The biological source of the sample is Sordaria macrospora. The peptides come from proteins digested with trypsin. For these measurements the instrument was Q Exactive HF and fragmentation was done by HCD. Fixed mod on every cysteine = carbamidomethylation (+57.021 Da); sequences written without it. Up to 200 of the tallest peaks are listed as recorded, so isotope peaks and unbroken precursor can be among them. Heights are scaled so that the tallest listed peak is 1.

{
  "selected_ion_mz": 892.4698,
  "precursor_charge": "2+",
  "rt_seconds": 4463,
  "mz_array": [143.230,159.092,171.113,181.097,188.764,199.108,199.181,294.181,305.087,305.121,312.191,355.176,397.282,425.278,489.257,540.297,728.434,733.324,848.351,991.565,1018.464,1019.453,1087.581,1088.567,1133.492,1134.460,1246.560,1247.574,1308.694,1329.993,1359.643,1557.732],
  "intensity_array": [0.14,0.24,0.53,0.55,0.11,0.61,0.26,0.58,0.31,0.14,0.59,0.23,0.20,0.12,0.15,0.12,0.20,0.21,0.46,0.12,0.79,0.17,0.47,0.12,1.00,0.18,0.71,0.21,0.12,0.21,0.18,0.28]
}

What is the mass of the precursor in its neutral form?
1782.925 Da, the result of (m/z minus 1.00728) times 2.

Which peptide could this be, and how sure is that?
ILPTLLDGLDEDQWR
Chance of being right: 99%

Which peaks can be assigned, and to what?
y3+ = 489.257, y5+ = 733.324, y6+ = 848.351, y8+ = 1018.464, y9+ = 1133.492, y10+ = 1246.560, y11+ = 1359.643, y13+ = 1557.732, b4+ = 425.278, a2+ = 199.181, a4+ = 397.282, int(GL) = 171.113, int(PT-H2O) = 181.097, int(PT) = 199.108, int(LPT-H2O) = 294.181, int(LPT) = 312.191, int(PTLLD) = 540.297, imm. W = 159.092